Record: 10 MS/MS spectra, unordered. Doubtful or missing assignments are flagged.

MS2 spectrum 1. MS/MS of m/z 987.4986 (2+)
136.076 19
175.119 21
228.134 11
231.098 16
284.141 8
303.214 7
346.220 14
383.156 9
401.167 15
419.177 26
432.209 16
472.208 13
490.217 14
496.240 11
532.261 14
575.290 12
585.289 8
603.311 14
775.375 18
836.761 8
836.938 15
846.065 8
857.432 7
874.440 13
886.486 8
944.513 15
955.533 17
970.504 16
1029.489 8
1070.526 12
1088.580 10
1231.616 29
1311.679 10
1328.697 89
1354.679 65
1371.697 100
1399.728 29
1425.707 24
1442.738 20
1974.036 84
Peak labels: 175.119 [y1 +R], 346.220 [y2 +K[+43.0058]], 575.290 [y4 +ND], 775.375 [y6 +EA], 874.440 [y7 +V], 1088.580 [y9 +TL], 1371.697 [y11 +PW], 1442.738 [y12 +A], 419.177 [b4], 532.261 [b5 +I], 1399.728 [b13], 970.504 [y8-NH3], 1354.679 [y11-NH3], 1425.707 [y12-NH3], 401.167 [b4-H2O], 585.289 [b6-H2O], 231.098 [internal-TE], 284.141 [internal-PW]
Plausible peptides:
* TSTEIAPWTLVEANDK[+43.0058]R (0.90)
Backbone bonds with an ion: 9 of 16
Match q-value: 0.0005

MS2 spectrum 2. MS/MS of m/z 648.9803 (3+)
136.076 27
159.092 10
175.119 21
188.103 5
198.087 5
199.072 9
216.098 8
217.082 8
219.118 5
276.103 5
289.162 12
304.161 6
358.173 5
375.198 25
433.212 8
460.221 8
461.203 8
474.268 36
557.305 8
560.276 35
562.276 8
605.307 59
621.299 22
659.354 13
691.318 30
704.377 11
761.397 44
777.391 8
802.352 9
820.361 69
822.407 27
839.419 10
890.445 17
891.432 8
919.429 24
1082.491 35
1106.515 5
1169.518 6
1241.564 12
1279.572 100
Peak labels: 175.119 [y1 +R], 304.161 [y2 +E], 375.198 [y3 +A], 188.103 [y3^2], 474.268 [y4 +V], 605.307 [y5 +M], 704.377 [y6 +V], 761.397 [y7 +G], 890.445 [y8 +E], 1106.515 [y10 +SE], 276.103 [b3 +GAM[+15.9949]], 460.221 [b5 +LA], 839.419 [b8 +HK[+43.0058]A], 1241.564 [b12], 358.173 [y3-NH3]
Plausible peptides:
* GAM[+15.9949]LAHK[+43.0058]ASEEGVMVAER (0.90)
Backbone bonds with an ion: 11 of 17
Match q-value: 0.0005

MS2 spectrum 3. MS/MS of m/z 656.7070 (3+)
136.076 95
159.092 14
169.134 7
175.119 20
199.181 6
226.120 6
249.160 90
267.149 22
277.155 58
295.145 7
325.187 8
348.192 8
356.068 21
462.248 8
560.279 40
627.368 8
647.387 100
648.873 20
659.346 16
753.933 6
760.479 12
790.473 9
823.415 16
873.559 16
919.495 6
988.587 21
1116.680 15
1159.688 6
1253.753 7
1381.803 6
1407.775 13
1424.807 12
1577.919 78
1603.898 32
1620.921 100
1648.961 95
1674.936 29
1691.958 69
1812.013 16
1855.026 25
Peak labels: 175.119 [y1 +R], 647.387 [y5], 760.479 [y6 +L], 873.559 [y7 +L], 988.587 [y8 +D], 1159.688 [y9 +K[+43.0058]], 648.873 [y10^2 +H], 1424.807 [y12 +GA], 1620.921 [y14 +PV], 1691.958 [y15 +A], 1855.026 [y16 +Y], 277.155 [b2 +IY], 348.192 [b3 +A], 1407.775 [y12-NH3], 753.933 [y13-NH3^2], 1603.898 [y14-NH3], 1674.936 [y15-NH3], 919.495 [y16-NH3^2], 249.160 [a2], 325.187 [internal-APVG], 462.248 [internal-PVGAH], 136.076 [imm Y]
Plausible peptides:
* IYAPVGAHK[+43.0058]DLLPYLVR (0.85)
* something else (0.15)
Backbone bonds with an ion: 11 of 16
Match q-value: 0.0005

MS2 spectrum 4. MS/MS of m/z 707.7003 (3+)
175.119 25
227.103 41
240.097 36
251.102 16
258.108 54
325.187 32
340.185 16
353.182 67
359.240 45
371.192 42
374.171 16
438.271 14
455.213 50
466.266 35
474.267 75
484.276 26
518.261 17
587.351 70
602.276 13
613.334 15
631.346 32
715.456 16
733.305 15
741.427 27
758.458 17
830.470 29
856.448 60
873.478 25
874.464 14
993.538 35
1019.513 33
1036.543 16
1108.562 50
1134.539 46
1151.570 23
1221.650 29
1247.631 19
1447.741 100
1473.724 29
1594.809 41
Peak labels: 175.119 [y1 +R], 359.240 [y3 +AL], 474.267 [y4 +D], 587.351 [y5 +I], 758.458 [y6 +K[+43.0058]], 873.478 [y7 +D], 1036.543 [y8 +Y], 1151.570 [y9 +D], 258.108 [b2 +EQ], 371.192 [b3 +I], 484.276 [b4 +I], 631.346 [b5 +F], 741.427 [y6-NH3], 856.448 [y7-NH3], 1019.513 [y8-NH3], 1134.539 [y9-NH3], 1247.631 [y10-NH3], 1473.724 [y12-NH3], 240.097 [b2-H2O], 353.182 [b3-H2O], 466.266 [b4-H2O], 613.334 [b5-H2O], 227.103 [internal-PE], 340.185 [internal-PEI], 374.171 [internal-FPE], 455.213 [internal-PEID], 733.305 [internal-PEIDYD]
Plausible peptides:
* EQIIFPEIDYDK[+43.0058]IDALR (0.90)
Backbone bonds with an ion: 12 of 16
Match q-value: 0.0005

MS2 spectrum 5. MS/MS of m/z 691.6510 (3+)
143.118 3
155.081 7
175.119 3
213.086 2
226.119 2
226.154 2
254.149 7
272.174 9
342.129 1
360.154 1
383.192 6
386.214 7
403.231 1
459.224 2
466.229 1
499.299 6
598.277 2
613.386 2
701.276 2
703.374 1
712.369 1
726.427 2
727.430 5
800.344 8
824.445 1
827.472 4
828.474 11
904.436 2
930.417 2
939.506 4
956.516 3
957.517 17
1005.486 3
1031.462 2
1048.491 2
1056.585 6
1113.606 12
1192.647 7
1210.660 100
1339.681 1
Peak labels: 175.119 [y1 +R], 403.231 [y3 +EV], 703.374 [y5 +EK[+43.0058]], 1048.491 [y8 +TDE], 459.224 [b4], 800.344 [b7 +PED], 930.417 [y7-NH3], 1031.462 [y8-NH3]
Plausible peptides:
* VPDFPEDPQTDEEK[+43.0058]EVR (0.40)
* something else (0.60)

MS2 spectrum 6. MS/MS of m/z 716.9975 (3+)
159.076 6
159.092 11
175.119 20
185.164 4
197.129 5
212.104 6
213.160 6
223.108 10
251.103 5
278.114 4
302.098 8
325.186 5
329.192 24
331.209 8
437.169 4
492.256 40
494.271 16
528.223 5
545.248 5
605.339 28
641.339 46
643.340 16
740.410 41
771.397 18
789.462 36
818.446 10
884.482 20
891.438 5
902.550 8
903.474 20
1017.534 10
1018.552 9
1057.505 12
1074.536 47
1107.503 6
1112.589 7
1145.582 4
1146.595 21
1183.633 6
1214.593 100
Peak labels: 175.119 [y1 +R], 331.209 [y3 +GV], 494.271 [y4 +Y], 641.339 [y5 +F], 740.410 [y6 +V], 903.474 [y7 +Y], 1074.536 [y9 +GN], 1145.582 [y10 +A], 545.248 [b5], 1057.505 [y9-NH3], 528.223 [b5-NH3], 302.098 [internal-ADD]
Plausible peptides:
* GC[+57.0215]K[+43.0058]GVSADDAAGNYVFYGVR (0.85)
* [+43.0058]-GC[+57.0215]KGVSADDAAGNYVFYGVR (0.05)
The site of the modification is ambiguous.
Backbone bonds with an ion: 9 of 19

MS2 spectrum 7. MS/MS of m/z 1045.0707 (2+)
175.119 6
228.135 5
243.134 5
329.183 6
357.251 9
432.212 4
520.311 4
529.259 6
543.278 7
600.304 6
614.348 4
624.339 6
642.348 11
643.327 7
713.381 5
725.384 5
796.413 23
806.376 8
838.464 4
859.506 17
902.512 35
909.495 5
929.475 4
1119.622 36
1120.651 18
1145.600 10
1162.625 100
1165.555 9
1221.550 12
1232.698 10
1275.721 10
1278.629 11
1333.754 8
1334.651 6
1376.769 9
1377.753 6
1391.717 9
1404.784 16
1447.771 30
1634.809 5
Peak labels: 357.251 [y3 +PLK], 520.311 [y4 +Y], 902.512 [y7 +PK[+43.0058]N], 1162.625 [y9 +PY], 1275.721 [y10 +L], 1376.769 [y11 +T], 1447.771 [y12 +A], 543.278 [b6], 642.348 [b7 +V], 713.381 [b8 +A], 1145.600 [y9-NH3], 624.339 [b7-H2O], 796.413 [b9-H2O], 909.495 [b10-H2O], 614.348 [a7], 228.135 [internal-GVA], 243.134 [internal-IE], 329.183 [internal-TGVA]
Plausible peptides:
* AAIETGVATLPYPK[+43.0058]NYPLK (0.40)
* something else (0.60)

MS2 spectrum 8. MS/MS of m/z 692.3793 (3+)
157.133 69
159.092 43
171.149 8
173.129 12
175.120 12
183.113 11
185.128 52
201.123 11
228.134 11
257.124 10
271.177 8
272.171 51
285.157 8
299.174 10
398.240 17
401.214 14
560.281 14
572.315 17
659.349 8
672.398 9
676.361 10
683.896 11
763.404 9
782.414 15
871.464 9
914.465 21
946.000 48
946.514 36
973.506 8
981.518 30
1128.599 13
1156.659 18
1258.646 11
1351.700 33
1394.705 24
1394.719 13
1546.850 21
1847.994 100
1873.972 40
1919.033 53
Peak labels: 175.120 [y1 +R], 272.171 [y2 +P], 401.214 [y3 +E], 572.315 [y4 +K[+43.0058]], 914.465 [y7 +DQV], 1128.599 [y9 +TL], 1394.705 [y11 +HE], 946.000 [y17^2], 981.518 [y18^2 +A], 185.128 [b2 +LA], 299.174 [b4 +GG], 782.414 [y6-NH3], 1873.972 [y17-NH3], 157.133 [a2], 271.177 [a4], 228.134 [internal-QV], 257.124 [internal-AGGA], 285.157 [internal-GGAV]
Plausible peptides:
* LAGGAVLVHETLDQVK[+43.0058]EPR (0.90)
Backbone bonds with an ion: 10 of 18

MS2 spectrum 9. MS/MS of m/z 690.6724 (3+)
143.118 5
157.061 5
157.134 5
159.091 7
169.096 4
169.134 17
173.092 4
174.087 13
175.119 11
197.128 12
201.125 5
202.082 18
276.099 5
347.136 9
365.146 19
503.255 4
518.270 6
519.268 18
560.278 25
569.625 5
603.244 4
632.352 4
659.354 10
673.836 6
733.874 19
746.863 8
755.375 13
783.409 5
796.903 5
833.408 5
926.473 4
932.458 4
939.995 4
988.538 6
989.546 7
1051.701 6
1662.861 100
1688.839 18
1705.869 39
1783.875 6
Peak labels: 175.119 [y1 +R], 519.268 [y4 +TGW], 632.352 [y5 +I], 988.538 [y8 +GQK[+43.0058]], 755.375 [y12^2], 1705.869 [y14 +PV], 202.082 [b2 +NS], 365.146 [b3 +Y], 746.863 [y12-NH3^2], 1688.839 [y14-NH3], 347.136 [b3-H2O], 174.087 [a2], 169.134 [internal-PV-CO], 197.128 [internal-PV], 159.091 [imm W], 989.546 [y8+i]
Plausible peptides:
* NSYPVYDDKGQK[+43.0058]ITGWR (0.85)
* something else (0.15)
Backbone bonds with an ion: 7 of 16
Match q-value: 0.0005

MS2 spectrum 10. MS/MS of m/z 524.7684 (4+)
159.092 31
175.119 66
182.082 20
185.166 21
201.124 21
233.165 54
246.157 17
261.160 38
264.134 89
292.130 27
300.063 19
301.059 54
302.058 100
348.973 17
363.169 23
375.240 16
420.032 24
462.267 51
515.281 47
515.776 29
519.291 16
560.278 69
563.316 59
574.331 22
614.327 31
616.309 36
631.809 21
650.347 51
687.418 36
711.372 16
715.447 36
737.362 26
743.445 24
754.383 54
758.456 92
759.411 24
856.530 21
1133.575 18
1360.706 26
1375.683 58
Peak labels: 175.119 [y1 +R], 462.267 [y4 +STV], 563.316 [y5 +T], 650.347 [y6 +S], 261.160 [b2 +IF], 1133.575 [b9], 1375.683 [b11 +QN], 233.165 [a2]
Plausible peptides:
* IFILHADH[+57.0215]EQNASTSTVR (0.10)
* IFILH[+57.0215]ADHEQNASTSTVR (0.10)
* IFILHAD[+57.0215]HEQNASTSTVR (0.05)
* IFILHADHE[+57.0215]QNASTSTVR (0.05)
* something else (0.70)
The site of the modification is ambiguous.

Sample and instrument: Origin (species): Pseudomonas aeruginosa BWHPSA046. Digestion enzyme: trypsin. These spectra were measured on Q Exactive Plus. Fragment m/z values are singly charged equivalents where a charge could be assigned, and as recorded otherwise.